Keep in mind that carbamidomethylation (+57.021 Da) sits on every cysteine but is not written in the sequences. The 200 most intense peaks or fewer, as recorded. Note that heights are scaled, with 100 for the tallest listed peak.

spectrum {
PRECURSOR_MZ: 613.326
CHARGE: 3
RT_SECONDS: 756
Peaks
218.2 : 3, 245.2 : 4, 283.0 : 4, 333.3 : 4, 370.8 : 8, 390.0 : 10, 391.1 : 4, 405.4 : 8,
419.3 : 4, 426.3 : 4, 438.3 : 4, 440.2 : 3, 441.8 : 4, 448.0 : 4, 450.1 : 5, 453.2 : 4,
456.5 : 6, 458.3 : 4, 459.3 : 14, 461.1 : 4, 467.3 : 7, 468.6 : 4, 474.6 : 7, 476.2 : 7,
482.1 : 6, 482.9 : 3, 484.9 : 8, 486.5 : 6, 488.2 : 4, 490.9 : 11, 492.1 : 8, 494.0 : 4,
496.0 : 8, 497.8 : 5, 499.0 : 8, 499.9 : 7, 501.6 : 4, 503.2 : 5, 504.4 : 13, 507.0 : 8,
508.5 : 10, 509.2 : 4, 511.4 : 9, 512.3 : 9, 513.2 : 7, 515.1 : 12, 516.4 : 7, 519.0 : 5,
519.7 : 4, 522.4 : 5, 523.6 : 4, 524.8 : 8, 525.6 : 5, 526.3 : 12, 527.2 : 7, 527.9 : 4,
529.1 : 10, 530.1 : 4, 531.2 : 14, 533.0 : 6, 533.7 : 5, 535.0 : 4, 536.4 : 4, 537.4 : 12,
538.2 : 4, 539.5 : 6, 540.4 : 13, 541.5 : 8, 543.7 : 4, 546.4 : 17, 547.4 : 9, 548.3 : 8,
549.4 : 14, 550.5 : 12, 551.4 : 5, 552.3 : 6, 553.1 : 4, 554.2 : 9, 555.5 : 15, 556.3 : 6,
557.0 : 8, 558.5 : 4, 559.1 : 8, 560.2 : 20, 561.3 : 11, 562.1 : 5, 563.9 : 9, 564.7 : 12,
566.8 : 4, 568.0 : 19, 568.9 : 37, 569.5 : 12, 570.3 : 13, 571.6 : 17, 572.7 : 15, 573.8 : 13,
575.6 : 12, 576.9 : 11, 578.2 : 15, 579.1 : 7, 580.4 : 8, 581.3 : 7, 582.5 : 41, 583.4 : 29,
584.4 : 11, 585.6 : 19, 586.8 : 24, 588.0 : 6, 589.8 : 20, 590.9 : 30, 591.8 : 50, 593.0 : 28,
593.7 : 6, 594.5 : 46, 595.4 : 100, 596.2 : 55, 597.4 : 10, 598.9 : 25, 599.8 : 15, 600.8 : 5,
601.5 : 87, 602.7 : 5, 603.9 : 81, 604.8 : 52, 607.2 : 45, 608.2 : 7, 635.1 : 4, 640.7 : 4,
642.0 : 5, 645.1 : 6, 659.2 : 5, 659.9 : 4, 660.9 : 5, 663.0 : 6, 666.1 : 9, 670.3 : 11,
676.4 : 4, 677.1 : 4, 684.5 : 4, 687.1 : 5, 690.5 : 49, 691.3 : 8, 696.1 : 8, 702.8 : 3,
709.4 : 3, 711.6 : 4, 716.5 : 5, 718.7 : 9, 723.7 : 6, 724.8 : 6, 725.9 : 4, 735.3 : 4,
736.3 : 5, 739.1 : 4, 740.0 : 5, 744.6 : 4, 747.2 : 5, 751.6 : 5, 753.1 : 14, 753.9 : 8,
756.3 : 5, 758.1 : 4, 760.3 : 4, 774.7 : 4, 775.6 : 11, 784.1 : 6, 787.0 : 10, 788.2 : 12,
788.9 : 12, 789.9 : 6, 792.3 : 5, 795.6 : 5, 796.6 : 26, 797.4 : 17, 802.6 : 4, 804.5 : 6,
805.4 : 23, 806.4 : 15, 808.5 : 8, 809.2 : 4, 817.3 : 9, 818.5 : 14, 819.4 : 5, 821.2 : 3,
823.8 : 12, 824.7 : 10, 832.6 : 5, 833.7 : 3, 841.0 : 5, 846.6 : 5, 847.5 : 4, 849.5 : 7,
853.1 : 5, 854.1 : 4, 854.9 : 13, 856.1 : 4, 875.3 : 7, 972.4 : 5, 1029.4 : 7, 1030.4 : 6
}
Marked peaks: y3 +ASR 333.3, y14²⁺ 690.5, b4 459.3, y16³⁺ or b17³⁺ 555.5
Best hit: SSQRPPRGPPSSTLGASR [fairly confident, 95%]
Monoisotopic mass: 1836.9555 Da
Matched intensity: 4%
Backbone bonds with an ion: 2 of 17
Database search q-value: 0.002
Measured neutral mass: 1836.956 Da

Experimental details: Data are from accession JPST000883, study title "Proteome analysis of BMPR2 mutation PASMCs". Organism: Mus musculus. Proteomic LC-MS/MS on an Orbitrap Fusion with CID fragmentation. Conditions of this sample: material: pulmonary artery smooth muscle cells; genotype: BMPR2 mutant, PERK conditional knockout; treatment: hypoxia. Cleavage enzyme: trypsin. Spectra were acquired on Orbitrap Fusion ETD. Fragment tolerance: 0.5 m/z.